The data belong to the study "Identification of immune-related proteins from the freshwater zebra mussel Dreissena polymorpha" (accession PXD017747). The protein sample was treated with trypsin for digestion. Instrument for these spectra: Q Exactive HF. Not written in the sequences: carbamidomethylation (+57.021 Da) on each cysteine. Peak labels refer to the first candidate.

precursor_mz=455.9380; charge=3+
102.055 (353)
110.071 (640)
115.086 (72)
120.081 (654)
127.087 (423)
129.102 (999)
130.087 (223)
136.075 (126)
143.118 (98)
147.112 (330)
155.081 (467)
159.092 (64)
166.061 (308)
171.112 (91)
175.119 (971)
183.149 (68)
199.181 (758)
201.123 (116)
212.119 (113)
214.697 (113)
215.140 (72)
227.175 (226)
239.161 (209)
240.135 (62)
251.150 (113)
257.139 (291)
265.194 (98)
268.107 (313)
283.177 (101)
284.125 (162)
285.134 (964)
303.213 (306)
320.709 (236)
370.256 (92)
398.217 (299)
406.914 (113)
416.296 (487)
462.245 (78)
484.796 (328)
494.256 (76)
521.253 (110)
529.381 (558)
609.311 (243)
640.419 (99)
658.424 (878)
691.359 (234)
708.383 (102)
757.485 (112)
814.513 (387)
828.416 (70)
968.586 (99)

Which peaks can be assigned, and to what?
y1 175.119
y2 303.213
y3 416.296
y4 529.381
y4^2+ 265.194
y5 658.424
y6 757.485
y7 814.513
y9 968.586
y9^2+ 484.796
y11^3+ 406.914
b2 285.134
b3 398.217
b6 609.311
b7 708.383
y5-H2O 640.419
y5-H2O^2+ 320.709
a2 257.139
int GP-CO 127.087
int LG-CO 143.118
int GP 155.081
int LG 171.112
int LL-CO 199.181
int LL 227.175
int HL 251.150
immonium E 102.055
immonium H 110.071
immonium F 120.081

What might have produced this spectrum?
FHLGPGVELLKR (99%)